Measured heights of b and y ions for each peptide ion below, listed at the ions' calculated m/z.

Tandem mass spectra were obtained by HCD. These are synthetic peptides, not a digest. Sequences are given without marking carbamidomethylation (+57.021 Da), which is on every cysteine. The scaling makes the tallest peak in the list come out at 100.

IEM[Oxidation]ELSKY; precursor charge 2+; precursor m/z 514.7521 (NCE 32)
182.081 93 y1
310.176 100 y2
320.171 1 y5^2
390.169 13 b3
397.208 17 y3
510.292 10 y4
519.212 5 b4
639.335 10 y5
786.370 24 y6
915.413 21 y7

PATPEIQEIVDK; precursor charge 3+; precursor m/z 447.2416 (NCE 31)
147.113 45 y1
169.097 13 b2
262.140 95 y2
270.145 5 b3
361.208 66 y3
367.198 27 b4
474.292 42 y4
496.240 100 b5
603.335 62 y5
731.393 39 y6
844.477 5 y7

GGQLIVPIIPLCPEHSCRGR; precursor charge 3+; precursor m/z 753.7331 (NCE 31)
115.050 7 b2
175.119 23 y1
243.109 60 b3
356.193 51 b4
469.277 19 b5
568.345 12 b6
684.817 30 y11^2
741.359 14 y12^2
772.363 7 y6
846.427 100 y14^2
895.961 44 y15^2
952.503 15 y16^2
1368.626 8 y11

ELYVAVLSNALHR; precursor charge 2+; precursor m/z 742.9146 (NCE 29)
175.119 23 y1
243.134 68 b2
312.178 26 y2
349.191 1 y6^2
405.733 3 y7^2
406.197 88 b3
425.262 11 y3
455.267 5 y8^2
490.785 18 y9^2
496.299 10 y4
505.266 27 b4
540.320 25 y10^2
576.303 45 b5
610.342 23 y5
621.851 46 y11^2
675.371 26 b6
678.393 5 y12^2
697.374 83 y6
788.455 6 b7
810.458 95 y7
875.487 2 b8
909.526 65 y8
980.564 100 y9
989.530 1 b9
1060.567 4 b10
1079.632 30 y10
1173.651 1 b11
1242.695 13 y11
1310.710 3 b12

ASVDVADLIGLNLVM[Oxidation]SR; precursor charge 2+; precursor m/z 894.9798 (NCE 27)
159.076 2 b2
175.119 2 y1
258.145 2 b3
262.151 5 y2
373.172 16 b4
409.186 13 y3
472.240 12 b5
508.255 10 y4
543.277 4 b6
621.339 7 y5
658.304 9 b7
735.382 24 y6
771.388 14 b8
848.466 15 y7
884.472 7 b9
905.487 100 y8
941.494 4 b10
1018.571 43 y9
1054.578 1 b11
1131.655 12 y10
1168.621 1 b12
1246.682 24 y11
1281.705 2 b13
1317.719 29 y12
1380.773 1 b14
1416.788 4 y13
1531.815 4 y14

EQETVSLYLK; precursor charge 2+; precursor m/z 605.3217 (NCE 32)
147.113 25 y1
258.108 20 b2
260.197 31 y2
361.726 1 y6^2
387.151 3 b3
412.250 1 y7^2
423.260 39 y3
488.199 2 b4
536.344 16 y4
540.800 1 y9^2
623.376 100 y5
722.445 39 y6
823.492 45 y7
952.535 44 y8
1080.594 1 y9

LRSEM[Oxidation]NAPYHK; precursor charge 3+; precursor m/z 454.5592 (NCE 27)
147.113 6 y1
270.192 4 b2
272.648 15 y4^2
284.172 20 y2
308.166 6 y5^2
317.155 13 b5^2
374.176 27 b6^2
409.695 20 b7^2
438.705 2 y7^2
447.235 7 y3
486.267 16 b4
544.288 100 y4
608.282 2 b10^2
615.325 11 y5
633.302 17 b5
729.368 9 y6
747.345 34 b6
818.383 6 b7
1078.499 1 b9

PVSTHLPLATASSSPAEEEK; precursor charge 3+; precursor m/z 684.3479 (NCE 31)
147.113 11 y1
197.128 20 b2
261.637 7 b5^2
276.155 10 y2
284.160 4 b3
318.179 18 b6^2
351.669 23 y6^2
366.706 26 b7^2
385.208 2 b4
395.185 7 y7^2
405.198 12 y3
423.248 44 b8^2
458.766 32 b9^2
509.290 23 b10^2
522.267 27 b5
534.241 13 y4
544.809 7 b11^2
588.325 3 b12^2
605.278 9 y5
635.351 84 b6
702.330 100 y6
708.846 7 y14^2
732.404 3 b7
789.362 46 y7
845.488 22 b8
876.395 50 y8
916.525 29 b9
927.958 3 y18^2
963.427 87 y9
1017.573 9 b10
1034.464 34 y10
1088.610 4 b11
1135.511 18 y11
1206.548 12 y12
1319.633 2 y13
1416.685 7 y14

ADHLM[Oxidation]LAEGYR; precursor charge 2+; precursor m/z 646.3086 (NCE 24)
175.119 9 y1
187.071 1 b2
324.130 49 b3
338.182 3 y2
395.204 18 y3
437.214 29 b4
484.747 2 y8^2
524.246 12 y4
553.277 100 y9^2
584.250 14 b5
595.283 22 y5
610.790 12 y10^2
697.334 12 b6
708.367 24 y6
768.371 9 b7
855.403 42 y7
897.413 11 b8
954.435 3 b9
968.487 29 y8
1117.498 6 b10

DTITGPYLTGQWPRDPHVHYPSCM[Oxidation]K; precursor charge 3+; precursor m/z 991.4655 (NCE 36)
147.113 8 y1
217.082 88 b2
294.148 11 y2
330.166 20 b3
431.214 29 b4
454.179 11 y3
488.235 6 b5
519.231 3 y8^2
541.211 7 y4
587.760 5 y9^2
636.287 36 y10^2
638.264 100 y5
748.351 2 b7
801.327 31 y6
820.377 4 y13^2
861.435 5 b8
913.417 3 y14^2
938.386 23 y7
1005.957 5 y16^2
1037.454 6 y8
1056.481 5 y17^2
1113.023 4 y18^2
1216.593 5 b21^2
1243.081 4 y20^2
1271.591 31 y21^2
1322.115 3 y22^2

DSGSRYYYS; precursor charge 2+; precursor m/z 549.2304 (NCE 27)
106.050 24 y1
203.066 13 b2
260.088 1 b3
269.113 38 y2
333.646 2 b6^2
347.120 1 b4
415.177 13 b7^2
432.177 1 y3
448.201 1 y7^2
491.717 1 y8^2
496.709 9 b8^2
503.221 6 b5
666.284 18 b6
751.341 3 y5
829.348 100 b7
838.373 5 y6
895.394 28 y7
982.427 1 y8
992.411 33 b8

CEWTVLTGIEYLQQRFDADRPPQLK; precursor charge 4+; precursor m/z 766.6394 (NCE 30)
147.113 18 y1
290.081 100 b2
476.160 25 b3
577.208 19 b4
668.681 13 y16^3
725.383 43 y18^3
759.066 59 y19^3
796.760 65 y20^3
799.924 29 y13^2
829.783 20 y21^3
856.466 24 y14^2
863.466 28 y22^3
925.492 29 y23^3
937.997 39 y15^2
1002.518 54 y16^2
1087.571 48 y18^2
1138.095 78 y19^2
1194.637 45 y20^2

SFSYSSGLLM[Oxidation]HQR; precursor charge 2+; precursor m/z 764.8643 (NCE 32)
175.119 32 y1
235.108 79 b2
303.178 26 y2
322.140 65 b3
440.236 46 y3
479.250 11 y8^2
522.766 29 y9^2
587.272 31 y4
604.298 16 y10^2
647.814 42 y11^2
700.356 40 y5
716.289 5 b7
721.348 7 y12^2
813.440 18 y6
829.373 5 b8
870.461 48 y7
957.493 59 y8
1044.526 100 y9
1207.589 28 y10
1294.621 40 y11

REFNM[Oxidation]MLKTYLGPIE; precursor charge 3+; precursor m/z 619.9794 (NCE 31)
148.060 100 y1
261.145 5 y2
347.652 13 b5^2
358.197 15 y3
415.219 11 y4
433.219 7 b3
533.762 6 b8^2
547.262 12 b4
584.286 6 b9^2
665.818 25 b10^2
750.871 65 b12^2
799.397 7 b13^2
825.338 19 b6
855.939 14 b14^2
938.422 71 b7
1066.517 5 b8